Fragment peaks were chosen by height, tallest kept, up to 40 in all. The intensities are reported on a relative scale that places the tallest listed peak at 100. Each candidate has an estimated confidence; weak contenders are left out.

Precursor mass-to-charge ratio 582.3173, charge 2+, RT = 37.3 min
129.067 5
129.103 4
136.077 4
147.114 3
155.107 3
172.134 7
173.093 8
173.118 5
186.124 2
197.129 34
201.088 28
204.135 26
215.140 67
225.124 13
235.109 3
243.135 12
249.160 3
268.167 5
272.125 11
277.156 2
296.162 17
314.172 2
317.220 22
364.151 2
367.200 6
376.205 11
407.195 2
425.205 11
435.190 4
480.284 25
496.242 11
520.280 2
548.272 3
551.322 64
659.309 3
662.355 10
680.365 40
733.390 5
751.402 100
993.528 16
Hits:
- (ac)-KEIAEAYLGK | 90%
PTMs: acetylation on the N-terminus
Monoisotopic mass: 1162.6234 Da
Mass error: -2.9 ppm
Protein: Heat shock cognate 71 kDa protein (HSPA8, P11142)
Observed mass: 1162.620 Da
Ion assignments:
y1-H2O: 129.103
imm(Y): 136.077
y1: 147.114
internal AE-CO: 173.093
y2-H2O: 186.124
internal AE: 201.088
y2: 204.135
internal EI-CO: 215.140
internal EI-H2O: 225.124
internal AY: 235.109
internal EI: 243.135
internal YL-CO: 249.160
internal AEA: 272.125
internal YL: 277.156
internal EIA-H2O: 296.162
internal EIA: 314.172
y3: 317.220
internal EAY: 364.151
y7-H2O++: 367.200
y7++: 376.205
internal AEAY: 435.190
y4: 480.284
y5: 551.322
y6-H2O: 662.355
y6: 680.365
y7-H2O: 733.390
y7: 751.402
y9: 993.528

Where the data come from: organism=Homo sapiens. Peptide fragmentation: HCD.